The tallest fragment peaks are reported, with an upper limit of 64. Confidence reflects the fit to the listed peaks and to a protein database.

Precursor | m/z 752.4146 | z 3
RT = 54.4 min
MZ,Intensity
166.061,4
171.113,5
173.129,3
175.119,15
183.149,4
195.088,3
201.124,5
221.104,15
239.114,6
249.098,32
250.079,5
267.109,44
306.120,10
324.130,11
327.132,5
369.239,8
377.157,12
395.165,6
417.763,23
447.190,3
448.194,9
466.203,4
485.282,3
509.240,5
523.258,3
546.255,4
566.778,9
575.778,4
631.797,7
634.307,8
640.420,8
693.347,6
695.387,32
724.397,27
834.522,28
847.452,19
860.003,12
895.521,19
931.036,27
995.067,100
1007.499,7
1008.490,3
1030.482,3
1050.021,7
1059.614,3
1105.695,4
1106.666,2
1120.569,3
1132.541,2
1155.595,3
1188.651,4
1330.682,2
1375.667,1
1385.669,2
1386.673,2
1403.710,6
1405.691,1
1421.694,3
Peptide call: EHGAAASERLQLGTPPPLLAAR
Est. probability: 0.99
Mass error: +1.7 ppm; Intensity explained: 66%; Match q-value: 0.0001; Protein match: RNA-binding protein 27 (Rbm27, Q5SFM8); Organism: Mus musculus; Observed mass: 2254.222 Da
Peak assignments: 995.07 -> y20^2; 267.11 -> b2; 249.10 -> b2-H2O; 834.52 -> y8; 931.04 -> y18^2; 417.76 -> y8^2; 895.52 -> y17^2; 175.12 -> y1; 860.00 -> y16^2; 377.16 -> b8^2; 324.13 -> b3; 306.12 -> b3-H2O; 566.78 -> b11-H2O^2; 448.19 -> b5-H2O; 369.24 -> y7^2; 640.42 -> y6; 239.11 -> a2; 395.17 -> b4; 1403.71 -> b14-H2O; 171.11 -> internal LG; 466.20 -> b5; 1105.70 -> y11; 575.78 -> b11^2; 195.09 -> internal HG; 1421.69 -> b14; 1132.54 -> b11-H2O

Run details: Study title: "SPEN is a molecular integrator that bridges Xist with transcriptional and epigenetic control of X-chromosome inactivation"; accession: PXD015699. The biological source of the sample is Mus musculus. Conditions of this sample: material: nuclear extract; extract: GFP-trap immunoprecipitate. Protein digestion was performed with trypsin. Spectra from Q Exactive HF-X, fragmentation method HCD.